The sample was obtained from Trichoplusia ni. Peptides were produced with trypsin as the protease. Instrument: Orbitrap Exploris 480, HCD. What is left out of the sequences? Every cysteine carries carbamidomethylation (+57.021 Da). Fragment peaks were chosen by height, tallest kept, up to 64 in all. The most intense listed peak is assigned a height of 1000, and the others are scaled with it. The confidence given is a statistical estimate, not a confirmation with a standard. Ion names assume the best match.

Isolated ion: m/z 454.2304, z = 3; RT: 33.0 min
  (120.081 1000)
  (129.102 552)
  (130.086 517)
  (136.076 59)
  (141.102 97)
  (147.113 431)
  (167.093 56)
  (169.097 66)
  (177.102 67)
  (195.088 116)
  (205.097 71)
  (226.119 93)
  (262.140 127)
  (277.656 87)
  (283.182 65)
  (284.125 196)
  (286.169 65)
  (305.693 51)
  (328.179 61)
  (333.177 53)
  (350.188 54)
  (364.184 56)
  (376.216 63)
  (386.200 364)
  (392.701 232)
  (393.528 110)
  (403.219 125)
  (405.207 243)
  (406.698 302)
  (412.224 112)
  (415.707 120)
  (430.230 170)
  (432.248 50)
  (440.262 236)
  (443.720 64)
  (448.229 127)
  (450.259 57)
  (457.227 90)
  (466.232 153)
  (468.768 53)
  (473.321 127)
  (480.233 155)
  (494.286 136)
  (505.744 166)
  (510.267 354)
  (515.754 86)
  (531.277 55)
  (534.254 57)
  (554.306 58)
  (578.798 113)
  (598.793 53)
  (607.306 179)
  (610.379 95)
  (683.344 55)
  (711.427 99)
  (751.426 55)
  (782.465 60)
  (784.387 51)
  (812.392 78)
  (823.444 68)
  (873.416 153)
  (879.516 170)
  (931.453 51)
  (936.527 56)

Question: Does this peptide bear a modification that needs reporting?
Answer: Nope.

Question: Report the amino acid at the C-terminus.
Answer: That is lysine (K).

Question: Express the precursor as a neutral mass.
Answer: 1359.669 Da, which is the difference m/z − 1.00728 multiplied by 3.

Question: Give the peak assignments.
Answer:
120.081 immonium F
129.102 y1-H2O
130.086 y1-NH3
141.102 int. PA-CO
147.113 y1
167.093 y3²⁺
169.097 int. PA
177.102 a2
195.088 int. GH
205.097 b2
262.140 y2
284.125 int. PAD
333.177 y3
386.200 y10³⁺
405.207 y11³⁺
406.698 b7-H2O²⁺
415.707 b7²⁺
430.230 y4
448.229 parent-H2O³⁺
457.227 b8-H2O²⁺
466.232 b8²⁺
510.267 y9²⁺
531.277 y5
578.798 y10²⁺
607.306 y11²⁺
812.392 b7-H2O
931.453 b8

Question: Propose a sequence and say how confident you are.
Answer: FGHGRFQTPADK [very strong, 99%]